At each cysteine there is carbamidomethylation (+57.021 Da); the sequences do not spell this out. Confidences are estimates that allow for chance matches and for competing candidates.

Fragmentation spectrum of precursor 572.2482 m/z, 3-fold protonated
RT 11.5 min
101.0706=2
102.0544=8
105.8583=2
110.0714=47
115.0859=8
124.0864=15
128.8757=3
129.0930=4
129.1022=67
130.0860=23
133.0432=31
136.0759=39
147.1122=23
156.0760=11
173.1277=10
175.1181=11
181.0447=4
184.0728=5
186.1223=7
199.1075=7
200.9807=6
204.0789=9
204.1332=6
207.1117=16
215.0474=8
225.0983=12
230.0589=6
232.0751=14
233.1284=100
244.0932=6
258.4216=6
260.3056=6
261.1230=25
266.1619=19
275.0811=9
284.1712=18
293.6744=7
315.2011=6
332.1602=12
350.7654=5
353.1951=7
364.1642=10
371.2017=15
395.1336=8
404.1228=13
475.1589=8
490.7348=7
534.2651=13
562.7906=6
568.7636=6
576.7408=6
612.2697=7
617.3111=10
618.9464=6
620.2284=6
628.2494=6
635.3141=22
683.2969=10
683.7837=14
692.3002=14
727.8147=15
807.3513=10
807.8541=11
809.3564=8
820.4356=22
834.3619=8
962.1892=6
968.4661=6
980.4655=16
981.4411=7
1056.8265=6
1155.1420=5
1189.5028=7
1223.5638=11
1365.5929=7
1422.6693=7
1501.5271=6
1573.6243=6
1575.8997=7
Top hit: PYACNECGKTYSHK 0.99
Modified residues: only the fixed ones; Molecular formula: C72H107N21O24S2; Theoretical neutral mass: 1713.7239 Da; Intensity explained: 70%; Bond coverage: 11 of 13; Measured neutral mass: 1713.723 Da; Order not fixed by the main ion series: N5-E6, G8-K9
Assigned peaks: [(102.0544, "Imm-E"), (110.0714, "Imm-H"), (129.1022, "y1-H2O"), (130.0860, "y1-NH3"), (133.0432, "Imm-C(cam)"), (136.0759, "Imm-Y"), (147.1122, "y1"), (186.1223, "internal-GK"), (204.0789, "internal-AC-CO"), (225.0983, "internal-SH"), (232.0751, "internal-AC"), (233.1284, "a2"), (244.0932, "internal-NE"), (261.1230, "b2"), (266.1619, "y2-H2O"), (275.0811, "internal-CN"), (284.1712, "y2"), (332.1602, "b3"), (353.1951, "y3-H2O"), (371.2017, "y3"), (404.1228, "internal-CNE"), (475.1589, "internal-ACNE"), (490.7348, "y8(2+)"), (534.2651, "y4"), (612.2697, "y10(2+)"), (617.3111, "y5-H2O"), (635.3141, "y5"), (683.2969, "y11-H2O(2+)"), (683.7837, "y11-NH3(2+)"), (692.3002, "y11(2+)"), (727.8147, "y12(2+)"), (809.3564, "y13(2+)"), (820.4356, "y7"), (980.4655, "y8"), (1223.5638, "y10"), (1365.5929, "y11-H2O")]

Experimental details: Sample conditions: run type: standard. Precursors were fragmented using HCD. The sample consists of synthetic peptides.